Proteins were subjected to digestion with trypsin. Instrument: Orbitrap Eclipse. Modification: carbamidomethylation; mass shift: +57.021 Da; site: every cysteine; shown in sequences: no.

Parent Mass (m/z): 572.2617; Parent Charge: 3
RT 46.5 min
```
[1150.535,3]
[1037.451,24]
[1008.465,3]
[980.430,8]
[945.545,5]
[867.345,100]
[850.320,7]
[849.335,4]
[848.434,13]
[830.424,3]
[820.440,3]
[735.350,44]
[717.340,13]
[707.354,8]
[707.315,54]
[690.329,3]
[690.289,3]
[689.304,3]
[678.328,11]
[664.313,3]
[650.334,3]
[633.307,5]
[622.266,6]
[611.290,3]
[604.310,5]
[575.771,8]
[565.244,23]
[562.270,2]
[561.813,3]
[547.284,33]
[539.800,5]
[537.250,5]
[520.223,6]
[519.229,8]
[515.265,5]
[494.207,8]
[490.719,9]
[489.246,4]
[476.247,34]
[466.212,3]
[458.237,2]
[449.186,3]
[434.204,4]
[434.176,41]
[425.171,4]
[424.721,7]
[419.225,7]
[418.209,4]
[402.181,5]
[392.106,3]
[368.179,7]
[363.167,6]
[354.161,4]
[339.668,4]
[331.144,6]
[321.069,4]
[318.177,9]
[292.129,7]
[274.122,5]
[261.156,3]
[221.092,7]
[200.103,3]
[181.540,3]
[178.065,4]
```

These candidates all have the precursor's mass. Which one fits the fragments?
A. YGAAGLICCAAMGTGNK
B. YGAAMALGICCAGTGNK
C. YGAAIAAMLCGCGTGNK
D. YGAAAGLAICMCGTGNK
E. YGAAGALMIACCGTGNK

Answer: B
Series b and y, matched ions: 10 for A, 25 for B, 8 for C, 9 for D and 14 for E.

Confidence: 99%
Interpreted peaks:
* 261.156 = y2
* 318.177 = y3
* 419.225 = y4
* 476.247 = y5
* 547.284 = y6
* 707.315 = y7
* 354.161 = y7^2
* 867.345 = y8
* 434.176 = y8^2
* 980.430 = y9
* 490.719 = y9^2
* 1037.451 = y10
* 519.229 = y10^2
* 1150.535 = y11
* 575.771 = y11^2
* 611.290 = y12^2
* 221.092 = b2
* 292.129 = b3
* 363.167 = b4
* 494.207 = b5
* 565.244 = b6
* 678.328 = b7
* 735.350 = b8
* 848.434 = b9
* 1008.465 = b10
* 458.237 = y5-18
* 689.304 = y7-18
* 690.289 = y7-17
* 849.335 = y8-18
* 850.320 = y8-17
* 425.171 = y8-18^2
* 274.122 = b3-18
* 717.340 = b8-18
* 830.424 = b9-18
* 466.212 = a5
* 537.250 = a6
* 650.334 = a7
* 707.354 = a8
* 820.440 = a9
* 200.103 = int. GAA
* 321.069 = int. CC
* 331.144 = int. GIC
* 392.106 = int. CCA